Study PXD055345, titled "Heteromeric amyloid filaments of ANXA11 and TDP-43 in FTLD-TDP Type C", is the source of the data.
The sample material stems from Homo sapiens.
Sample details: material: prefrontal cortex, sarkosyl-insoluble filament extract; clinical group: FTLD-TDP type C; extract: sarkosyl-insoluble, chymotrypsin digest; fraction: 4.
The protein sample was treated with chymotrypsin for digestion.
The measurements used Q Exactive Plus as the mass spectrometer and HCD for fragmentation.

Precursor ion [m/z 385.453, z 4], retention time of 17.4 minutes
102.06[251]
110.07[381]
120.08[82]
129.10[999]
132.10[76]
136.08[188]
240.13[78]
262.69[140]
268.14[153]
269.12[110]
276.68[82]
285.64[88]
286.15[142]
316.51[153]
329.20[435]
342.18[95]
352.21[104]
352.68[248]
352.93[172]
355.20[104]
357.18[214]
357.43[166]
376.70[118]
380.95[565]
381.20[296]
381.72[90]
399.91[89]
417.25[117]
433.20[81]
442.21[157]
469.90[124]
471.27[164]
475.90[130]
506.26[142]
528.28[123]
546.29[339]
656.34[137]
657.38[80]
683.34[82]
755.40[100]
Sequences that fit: {"ERLEKAEHEREL": "99%"}
Modified residues: none | Chemical formula: C64H107N21O23 | Monoisotopic mass: 1537.7849 Da | Matched intensity: 45% | Backbone bonds with an ion: 7 of 11 | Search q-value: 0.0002 | Precursor neutral mass: 1537.783 Da
Peak assignments: 132.10: y1, 417.25: y3, 546.29: y4, 683.34: y5, 342.18: y5^2+, 442.21: y7^2+, 506.26: y8^2+, 286.15: b2, 528.28: b4, 469.90: b11^3+, 433.20: y7-H2O^2+, 268.14: b2-H2O, 269.12: b2-NH3, 355.20: b6-H2O^2+, 102.06: a1, 380.95: precursor-H2O^4+, 110.07: Imm-H, 381.20: precursor-H2O^4+ isotope